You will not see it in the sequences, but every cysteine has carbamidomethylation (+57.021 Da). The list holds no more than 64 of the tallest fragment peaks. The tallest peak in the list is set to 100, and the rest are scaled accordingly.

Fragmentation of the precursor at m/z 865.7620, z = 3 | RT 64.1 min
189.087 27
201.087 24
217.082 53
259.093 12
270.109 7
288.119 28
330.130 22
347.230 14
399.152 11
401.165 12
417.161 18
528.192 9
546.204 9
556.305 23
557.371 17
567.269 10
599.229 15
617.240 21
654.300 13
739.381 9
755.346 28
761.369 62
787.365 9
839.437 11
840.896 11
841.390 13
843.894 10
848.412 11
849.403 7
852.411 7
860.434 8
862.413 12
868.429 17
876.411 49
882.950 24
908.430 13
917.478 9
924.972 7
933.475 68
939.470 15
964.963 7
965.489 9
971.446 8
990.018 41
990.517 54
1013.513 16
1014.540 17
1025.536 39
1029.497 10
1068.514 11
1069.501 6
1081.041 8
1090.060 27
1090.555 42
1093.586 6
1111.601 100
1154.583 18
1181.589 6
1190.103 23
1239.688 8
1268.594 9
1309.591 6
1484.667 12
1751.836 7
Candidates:
1. SEAEEAITSFN[-17.0265]GHKPPGSSEPITVK (70%)
Matched peaks: {"a2": 189.087, "int EA": 201.087, "b2": 217.082, "int EE": 259.093, "b3-H2O": 270.109, "b3": 288.119, "int EAE": 330.130, "y3": 347.230, "b4-H2O": 399.152, "int AEEA": 401.165, "b4": 417.161, "b5-H2O": 528.192, "b5": 546.204, "y11²⁺": 556.305, "y5": 557.371, "b6-H2O": 599.229, "b6": 617.240, "y16²⁺": 839.437, "y17²⁺": 882.950, "y18-NH3²⁺": 924.972, "y18²⁺": 933.475, "y19²⁺": 990.018, "y19²⁺+i": 990.517, "y10": 1014.540, "y20²⁺": 1025.536, "y21-H2O²⁺": 1081.041, "y21²⁺": 1090.060, "y21²⁺+i": 1090.555, "y11-H2O": 1093.586, "y11": 1111.601, "y22²⁺": 1154.583, "y23-NH3²⁺": 1181.589, "y23²⁺": 1190.103, "y12": 1239.688, "b14": 1484.667}

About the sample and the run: The sample under study is from Homo sapiens. Recorded for this sample: material: cells; extract: anti-Flag immunoprecipitation. Digestion: trypsin. Fragment spectra were generated by HCD and measured on Q Exactive HF.